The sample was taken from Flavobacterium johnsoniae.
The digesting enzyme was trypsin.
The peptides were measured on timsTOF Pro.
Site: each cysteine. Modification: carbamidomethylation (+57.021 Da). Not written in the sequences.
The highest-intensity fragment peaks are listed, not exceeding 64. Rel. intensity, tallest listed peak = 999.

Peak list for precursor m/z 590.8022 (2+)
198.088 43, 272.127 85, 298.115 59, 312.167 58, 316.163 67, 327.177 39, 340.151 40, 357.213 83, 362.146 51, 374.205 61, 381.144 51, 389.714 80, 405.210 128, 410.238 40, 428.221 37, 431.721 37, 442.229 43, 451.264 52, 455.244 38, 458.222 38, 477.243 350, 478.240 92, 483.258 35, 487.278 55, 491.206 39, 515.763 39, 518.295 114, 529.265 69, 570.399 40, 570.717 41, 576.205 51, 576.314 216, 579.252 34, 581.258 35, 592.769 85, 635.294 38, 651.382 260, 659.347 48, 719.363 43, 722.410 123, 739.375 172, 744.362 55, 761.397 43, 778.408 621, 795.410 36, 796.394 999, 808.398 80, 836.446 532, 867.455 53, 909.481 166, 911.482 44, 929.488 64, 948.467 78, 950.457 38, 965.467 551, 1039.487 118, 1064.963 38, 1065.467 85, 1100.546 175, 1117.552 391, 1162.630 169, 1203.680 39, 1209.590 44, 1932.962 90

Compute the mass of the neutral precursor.
From (m/z − 1.00728) × 2 we get 1179.590 Da.

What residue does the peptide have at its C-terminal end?
That is arginine (R).

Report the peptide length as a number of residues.
12 residues long.

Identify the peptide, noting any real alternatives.
1. GDVIGYVGSTGR (prob. 99%)

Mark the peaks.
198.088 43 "?", 272.127 85 "b3+", 298.115 59 "?", 312.167 58 "?", 316.163 67 "y3-NH3+", 327.177 39 "?", 340.151 40 "?", 357.213 83 "?", 362.146 51 "?", 374.205 61 "?", 381.144 51 "?", 389.714 80 "?", 405.210 128 "?", 410.238 40 "?", 428.221 37 "?", 431.721 37 "?", 442.229 43 "b5+", 451.264 52 "?", 455.244 38 "y9++", 458.222 38 "?", 477.243 350 "y5+", 478.240 92 "?", 483.258 35 "?", 487.278 55 "?", 491.206 39 "?", 515.763 39 "?", 518.295 114 "?", 529.265 69 "?", 570.399 40 "?", 570.717 41 "?", 576.205 51 "?", 576.314 216 "y6+", 579.252 34 "?", 581.258 35 "?", 592.769 85 "?", 635.294 38 "?", 651.382 260 "?", 659.347 48 "?", 719.363 43 "?", 722.410 123 "?", 739.375 172 "y7+", 744.362 55 "?", 761.397 43 "b8+", 778.408 621 "?", 795.410 36 "?", 796.394 999 "y8+", 808.398 80 "?", 836.446 532 "?", 867.455 53 "?", 909.481 166 "y9+", 911.482 44 "?", 929.488 64 "?", 948.467 78 "?", 950.457 38 "?", 965.467 551 "?", 1039.487 118 "?", 1064.963 38 "?", 1065.467 85 "?", 1100.546 175 "?", 1117.552 391 "?", 1162.630 169 "?", 1203.680 39 "?", 1209.590 44 "?", 1932.962 90 "?"
Likely interfering peptide: TIENATVIYR (2+), giving y3+ 451.26, b4+ 458.22, b5+ 529.27, y5+ 651.38